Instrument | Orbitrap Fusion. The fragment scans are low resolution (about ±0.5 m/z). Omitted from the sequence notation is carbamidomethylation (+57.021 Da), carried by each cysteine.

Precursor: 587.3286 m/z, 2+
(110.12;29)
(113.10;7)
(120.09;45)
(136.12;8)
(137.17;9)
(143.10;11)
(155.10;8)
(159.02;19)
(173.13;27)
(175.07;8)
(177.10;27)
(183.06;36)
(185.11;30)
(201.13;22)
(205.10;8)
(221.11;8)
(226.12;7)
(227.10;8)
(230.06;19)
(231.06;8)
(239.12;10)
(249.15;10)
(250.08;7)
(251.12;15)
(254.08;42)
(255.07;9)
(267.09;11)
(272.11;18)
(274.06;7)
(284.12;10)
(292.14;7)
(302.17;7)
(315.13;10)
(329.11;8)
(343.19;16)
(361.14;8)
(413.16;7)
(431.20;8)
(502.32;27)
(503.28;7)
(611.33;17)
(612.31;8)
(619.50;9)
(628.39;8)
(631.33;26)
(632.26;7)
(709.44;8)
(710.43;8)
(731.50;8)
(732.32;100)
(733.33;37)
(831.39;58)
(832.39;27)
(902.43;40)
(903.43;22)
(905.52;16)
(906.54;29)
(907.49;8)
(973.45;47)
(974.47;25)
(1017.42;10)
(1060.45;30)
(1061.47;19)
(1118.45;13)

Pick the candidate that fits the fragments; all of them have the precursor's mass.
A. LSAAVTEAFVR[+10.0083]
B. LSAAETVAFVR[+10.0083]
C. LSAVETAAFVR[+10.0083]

Candidate A. Matched b and y ions stand at 13 for A, 11 for B and 9 for C.

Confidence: 99%
Ion assignments: 120.09 F immonium, 173.13 a2, 183.06 b2-H2O, 185.11 y1, 201.13 b2, 254.08 b3-H2O, 267.09 y2-NH3, 272.11 b3, 284.12 y2, 315.13 a4, 343.19 b4, 413.16 y3-H2O, 431.20 y3, 502.32 y4, 503.28 y4 isotope, 631.33 y5, 632.26 y5 isotope, 732.32 y6, 733.33 y6 isotope, 831.39 y7, 832.39 y7 isotope, 902.43 y8, 903.43 y8 isotope, 973.45 y9, 974.47 y9 isotope, 1060.45 y10, 1061.47 y10 isotope